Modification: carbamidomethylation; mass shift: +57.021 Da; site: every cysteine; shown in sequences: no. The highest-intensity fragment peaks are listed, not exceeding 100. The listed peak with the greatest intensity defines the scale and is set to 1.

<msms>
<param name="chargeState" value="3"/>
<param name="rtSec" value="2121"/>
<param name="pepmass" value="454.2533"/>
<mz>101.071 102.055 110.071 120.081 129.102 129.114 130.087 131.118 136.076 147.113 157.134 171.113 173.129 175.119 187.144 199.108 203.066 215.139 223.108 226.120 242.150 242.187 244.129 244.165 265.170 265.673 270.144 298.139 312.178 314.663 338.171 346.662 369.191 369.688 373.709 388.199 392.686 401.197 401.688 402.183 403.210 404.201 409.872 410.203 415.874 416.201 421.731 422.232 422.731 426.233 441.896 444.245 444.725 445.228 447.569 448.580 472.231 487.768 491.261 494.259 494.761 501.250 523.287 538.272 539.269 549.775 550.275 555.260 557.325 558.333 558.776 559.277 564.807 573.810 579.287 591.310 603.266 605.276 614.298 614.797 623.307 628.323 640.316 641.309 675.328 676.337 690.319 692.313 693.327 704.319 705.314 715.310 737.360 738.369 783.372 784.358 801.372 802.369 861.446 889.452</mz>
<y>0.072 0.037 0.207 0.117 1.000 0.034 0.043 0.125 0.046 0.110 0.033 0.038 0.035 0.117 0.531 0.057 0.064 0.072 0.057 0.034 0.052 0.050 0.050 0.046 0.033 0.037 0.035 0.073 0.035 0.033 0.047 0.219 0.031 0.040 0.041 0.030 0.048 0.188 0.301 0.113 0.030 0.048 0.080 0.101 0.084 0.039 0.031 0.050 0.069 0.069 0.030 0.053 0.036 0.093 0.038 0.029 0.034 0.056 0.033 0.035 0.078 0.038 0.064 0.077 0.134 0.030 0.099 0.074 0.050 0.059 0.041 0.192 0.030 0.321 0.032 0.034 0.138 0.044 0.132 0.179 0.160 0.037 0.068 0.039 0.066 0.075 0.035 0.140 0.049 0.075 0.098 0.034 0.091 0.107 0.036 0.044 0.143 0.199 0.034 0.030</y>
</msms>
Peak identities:
y1: 147.113
y6++: 373.709
y7: 861.446
y8++: 487.768
y9++: 523.287
y10++: 573.810
b2: 215.139
y1-H2O: 129.102
y1-NH3: 130.087
y10-H2O++: 564.807
a2: 187.144
p-NH3+++: 448.580
Imm-E: 102.055
Imm-R: 129.114
Leading candidate: TLTALDKGREEK (99%)
Mods: none; Molecular formula: C57H101N17O21; Error: +1.7 ppm; Intensity explained: 27%; From protein: Membrane protein insertase YidC (yidC, A0A415N760); Location: 321-332; Organism: Bacteroides intestinalis; Measured neutral mass: 1359.738 Da; Order not shown by the fragments: T1-L2, K7-E11
Apparently also in the isolation window: IKDSLPTGSM(ox)HR/3 at m/z 453.23, with y1 175.119, b2 242.187, y2 312.178, b4 444.245, y5 603.266, y6 704.319, y7 801.372

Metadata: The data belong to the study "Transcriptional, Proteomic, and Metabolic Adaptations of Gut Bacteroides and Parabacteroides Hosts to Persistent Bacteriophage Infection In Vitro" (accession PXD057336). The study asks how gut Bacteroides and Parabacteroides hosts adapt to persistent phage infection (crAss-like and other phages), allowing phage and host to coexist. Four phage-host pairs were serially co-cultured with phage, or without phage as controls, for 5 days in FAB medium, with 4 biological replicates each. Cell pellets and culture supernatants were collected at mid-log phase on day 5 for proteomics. The proteins underwent trypsin digestion. Setup: Orbitrap Exploris 480, HCD.